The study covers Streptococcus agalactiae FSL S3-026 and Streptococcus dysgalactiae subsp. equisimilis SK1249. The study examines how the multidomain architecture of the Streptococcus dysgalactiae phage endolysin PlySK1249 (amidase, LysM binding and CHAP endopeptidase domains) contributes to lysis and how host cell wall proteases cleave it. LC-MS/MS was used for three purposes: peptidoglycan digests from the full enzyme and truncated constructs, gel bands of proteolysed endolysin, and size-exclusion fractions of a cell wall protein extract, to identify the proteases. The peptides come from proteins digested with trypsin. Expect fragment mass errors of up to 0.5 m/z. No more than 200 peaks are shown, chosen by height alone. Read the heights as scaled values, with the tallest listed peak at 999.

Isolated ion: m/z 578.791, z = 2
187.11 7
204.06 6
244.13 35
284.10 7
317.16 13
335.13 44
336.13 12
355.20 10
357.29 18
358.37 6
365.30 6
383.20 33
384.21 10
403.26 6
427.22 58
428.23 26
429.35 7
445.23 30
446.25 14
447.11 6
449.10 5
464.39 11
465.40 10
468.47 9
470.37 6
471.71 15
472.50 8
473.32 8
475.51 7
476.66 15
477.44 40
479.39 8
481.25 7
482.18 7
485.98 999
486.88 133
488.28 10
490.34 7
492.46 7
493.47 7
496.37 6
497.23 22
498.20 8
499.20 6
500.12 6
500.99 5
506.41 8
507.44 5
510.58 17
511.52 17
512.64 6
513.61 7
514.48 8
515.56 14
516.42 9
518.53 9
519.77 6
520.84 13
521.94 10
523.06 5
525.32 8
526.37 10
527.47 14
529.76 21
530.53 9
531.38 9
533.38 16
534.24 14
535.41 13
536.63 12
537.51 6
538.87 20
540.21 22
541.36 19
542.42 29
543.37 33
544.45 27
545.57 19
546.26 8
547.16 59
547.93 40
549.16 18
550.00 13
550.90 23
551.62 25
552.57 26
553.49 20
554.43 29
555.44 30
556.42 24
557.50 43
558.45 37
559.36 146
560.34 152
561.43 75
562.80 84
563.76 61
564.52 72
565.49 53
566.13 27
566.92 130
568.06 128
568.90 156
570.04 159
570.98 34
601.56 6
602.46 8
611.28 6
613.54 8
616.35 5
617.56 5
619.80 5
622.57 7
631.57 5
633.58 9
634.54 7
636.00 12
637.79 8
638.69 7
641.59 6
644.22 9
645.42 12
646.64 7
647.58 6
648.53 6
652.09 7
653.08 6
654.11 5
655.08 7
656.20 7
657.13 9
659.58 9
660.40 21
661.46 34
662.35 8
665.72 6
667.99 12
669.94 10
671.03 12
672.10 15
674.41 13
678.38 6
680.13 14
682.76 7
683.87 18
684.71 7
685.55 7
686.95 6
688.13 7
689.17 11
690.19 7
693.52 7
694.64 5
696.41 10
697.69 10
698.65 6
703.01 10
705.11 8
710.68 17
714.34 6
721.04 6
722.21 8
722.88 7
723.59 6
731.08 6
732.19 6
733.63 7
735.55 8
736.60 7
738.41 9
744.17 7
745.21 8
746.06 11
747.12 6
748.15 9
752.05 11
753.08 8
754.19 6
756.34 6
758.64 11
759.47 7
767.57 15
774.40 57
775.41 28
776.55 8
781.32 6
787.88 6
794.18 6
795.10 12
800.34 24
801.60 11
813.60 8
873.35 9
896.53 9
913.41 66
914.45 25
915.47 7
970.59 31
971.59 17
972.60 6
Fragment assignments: 244.13 -> y2 +PK, 660.40 -> y6, 774.40 -> y7 +N, 970.59 -> y9 +PV, 383.20 -> b4, 497.23 -> b5 +N, 800.34 -> b8 +SSE, 913.41 -> b9 +L, 555.44 -> y5-H2O, 566.13 -> b6-H2O, 485.98 -> y9^2+ or y4, 570.04 -> precursor-H2O^2+, 384.21 -> b4 iso1, 498.20 -> b5 iso1, 775.41 -> y7 iso1, 914.45 -> b9 iso1, 971.59 -> y9 iso1
Best hit: ADPVNSSELPK
Confidence: fairly high, 90%
PTMs: none
Molecular formula: C49H81N13O19
Calculated monoisotopic mass: 1155.5772 Da
Bonds covered: 5 of 10
Protein match: Cell division protein DivIB (divIB, X5K3B2)
Taxon: Streptococcus agalactiae
Order not fixed by the main ion series: A1-D2, P3-V4, S6-E8, P10-K11